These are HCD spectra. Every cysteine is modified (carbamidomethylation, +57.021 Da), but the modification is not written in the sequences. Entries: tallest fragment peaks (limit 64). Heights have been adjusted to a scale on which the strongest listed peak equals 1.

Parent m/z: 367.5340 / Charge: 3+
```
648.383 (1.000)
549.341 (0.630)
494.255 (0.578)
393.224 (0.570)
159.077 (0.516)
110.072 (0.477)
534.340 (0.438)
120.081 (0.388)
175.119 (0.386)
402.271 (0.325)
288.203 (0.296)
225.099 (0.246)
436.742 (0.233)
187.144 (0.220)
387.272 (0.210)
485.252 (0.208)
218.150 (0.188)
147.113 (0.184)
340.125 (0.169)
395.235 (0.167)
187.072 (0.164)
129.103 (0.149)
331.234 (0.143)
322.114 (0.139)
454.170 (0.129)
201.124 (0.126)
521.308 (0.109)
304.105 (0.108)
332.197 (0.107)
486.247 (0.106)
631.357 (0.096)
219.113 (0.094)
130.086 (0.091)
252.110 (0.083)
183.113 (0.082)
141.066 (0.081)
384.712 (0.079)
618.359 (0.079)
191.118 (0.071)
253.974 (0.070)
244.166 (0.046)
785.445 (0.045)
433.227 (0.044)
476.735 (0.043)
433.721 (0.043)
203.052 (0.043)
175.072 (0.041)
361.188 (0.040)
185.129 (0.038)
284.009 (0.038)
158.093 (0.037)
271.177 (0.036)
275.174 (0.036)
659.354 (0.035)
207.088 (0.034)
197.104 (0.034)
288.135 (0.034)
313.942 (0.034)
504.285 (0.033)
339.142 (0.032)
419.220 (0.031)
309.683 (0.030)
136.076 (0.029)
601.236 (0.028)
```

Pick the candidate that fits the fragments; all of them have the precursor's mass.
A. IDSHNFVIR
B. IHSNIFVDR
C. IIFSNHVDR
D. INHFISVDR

Option A.

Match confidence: 99%
Fragment ions: {"110.072": "immonium H", "120.081": "immonium F", "158.093": "y1-NH3", "175.119": "y1", "197.104": "SH-CO internal", "201.124": "a2", "207.088": "SH-H2O internal", "225.099": "SH internal", "252.110": "HN internal", "271.177": "y2-NH3", "288.203": "y2", "322.114": "DSH-H2O internal", "339.142": "SHN internal", "340.125": "DSH internal", "361.188": "NFV internal", "384.712": "y6-NH3 2+", "387.272": "y3", "393.224": "y6 2+", "436.742": "y7 2+", "454.170": "DSHN internal", "485.252": "y8-H2O 2+", "494.255": "y8 2+", "534.340": "y4", "631.357": "y5-NH3", "648.383": "y5", "785.445": "y6"}